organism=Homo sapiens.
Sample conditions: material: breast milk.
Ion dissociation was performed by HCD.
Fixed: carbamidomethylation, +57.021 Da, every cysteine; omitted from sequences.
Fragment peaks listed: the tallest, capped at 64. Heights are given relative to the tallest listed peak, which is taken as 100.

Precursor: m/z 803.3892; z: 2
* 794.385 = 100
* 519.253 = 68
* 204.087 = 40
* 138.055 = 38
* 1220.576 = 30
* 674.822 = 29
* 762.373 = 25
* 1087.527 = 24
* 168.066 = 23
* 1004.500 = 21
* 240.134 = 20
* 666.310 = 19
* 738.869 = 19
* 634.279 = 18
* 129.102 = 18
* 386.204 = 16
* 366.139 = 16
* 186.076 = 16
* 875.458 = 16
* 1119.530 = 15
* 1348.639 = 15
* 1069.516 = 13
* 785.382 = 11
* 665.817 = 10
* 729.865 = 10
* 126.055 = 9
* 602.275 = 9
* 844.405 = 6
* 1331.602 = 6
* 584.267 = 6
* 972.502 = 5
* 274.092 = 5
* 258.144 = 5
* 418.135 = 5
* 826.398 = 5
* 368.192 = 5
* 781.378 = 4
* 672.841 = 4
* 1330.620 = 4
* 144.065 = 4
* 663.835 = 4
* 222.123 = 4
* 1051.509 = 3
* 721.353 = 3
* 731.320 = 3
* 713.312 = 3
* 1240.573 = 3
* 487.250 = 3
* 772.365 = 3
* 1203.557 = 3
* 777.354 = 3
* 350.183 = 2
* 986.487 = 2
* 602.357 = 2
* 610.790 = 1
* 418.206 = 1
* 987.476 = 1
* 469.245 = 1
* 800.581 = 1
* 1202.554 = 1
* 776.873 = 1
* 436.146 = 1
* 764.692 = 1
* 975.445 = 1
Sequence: EKQTDEIKDTRNE
Match probability: 99%
Modifications: none
Calculated monoisotopic mass: 1604.7642 Da
Mass error: -0.2 ppm
Backbone bonds with an ion: 12 of 12
Protein: Alpha-S1-casein (CSN1S1, P47710)
Position in protein: 58-70
Protein's organism: Homo sapiens
Precursor neutral mass: 1604.764 Da
Order not fixed by the main ion series: none
What each peak is: 418.206 -> y3, 519.253 -> y4, 634.279 -> y5, 762.373 -> y6, 875.458 -> y7, 1004.500 -> y8, 1119.530 -> y9, 1220.576 -> y10, 610.790 -> y10(2+), 1348.639 -> y11, 674.822 -> y11(2+), 738.869 -> y12(2+), 258.144 -> b2, 386.204 -> b3, 487.250 -> b4, 602.275 -> b5, 731.320 -> b6, 844.405 -> b7, 972.502 -> b8, 1087.527 -> b9, 672.841 -> b11(2+), 729.865 -> b12(2+), 986.487 -> y8-18, 987.476 -> y8-17, 1202.554 -> y10-18, 1203.557 -> y10-17, 1330.620 -> y11-18, 1331.602 -> y11-17, 665.817 -> y11-18(2+), 666.310 -> y11-17(2+), 240.134 -> b2-18, 368.192 -> b3-18, 469.245 -> b4-18, 584.267 -> b5-18, 713.312 -> b6-18, 826.398 -> b7-18, 1069.516 -> b9-18, 663.835 -> b11-18(2+), 721.353 -> b12-17(2+), 794.385 -> p-18(2+)